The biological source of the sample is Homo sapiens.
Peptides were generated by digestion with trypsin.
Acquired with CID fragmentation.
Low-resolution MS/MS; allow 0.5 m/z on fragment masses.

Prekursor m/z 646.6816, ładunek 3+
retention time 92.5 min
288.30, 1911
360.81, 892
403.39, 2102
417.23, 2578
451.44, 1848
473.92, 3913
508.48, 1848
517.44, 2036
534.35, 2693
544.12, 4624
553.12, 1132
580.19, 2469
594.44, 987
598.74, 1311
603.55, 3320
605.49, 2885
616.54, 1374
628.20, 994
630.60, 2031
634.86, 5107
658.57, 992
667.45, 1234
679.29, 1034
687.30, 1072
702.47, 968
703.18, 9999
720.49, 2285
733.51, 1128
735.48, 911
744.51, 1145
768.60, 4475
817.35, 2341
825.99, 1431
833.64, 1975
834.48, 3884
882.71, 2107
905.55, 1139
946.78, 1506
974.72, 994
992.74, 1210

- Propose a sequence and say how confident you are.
  [+304.2071]-DTQALLSATQAMDLR
Conf.: 99%

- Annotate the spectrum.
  [(288.30, "y2"), (403.39, "y3"), (534.35, "y4"), (605.49, "y5"), (733.51, "y6"), (834.48, "y7"), (905.55, "y8"), (992.74, "y9"), (720.49, "b4"), (833.64, "b5"), (946.78, "b6"), (473.92, "b6²⁺"), (553.12, "b8²⁺"), (603.55, "b9²⁺"), (667.45, "b10²⁺"), (703.18, "b11²⁺"), (768.60, "b12²⁺"), (825.99, "b13²⁺"), (882.71, "b14²⁺"), (702.47, "b4-H2O"), (508.48, "b7-H2O²⁺"), (544.12, "b8-H2O²⁺"), (594.44, "b9-H2O²⁺"), (658.57, "b10-H2O²⁺"), (517.44, "b7²⁺ or y4-NH3")]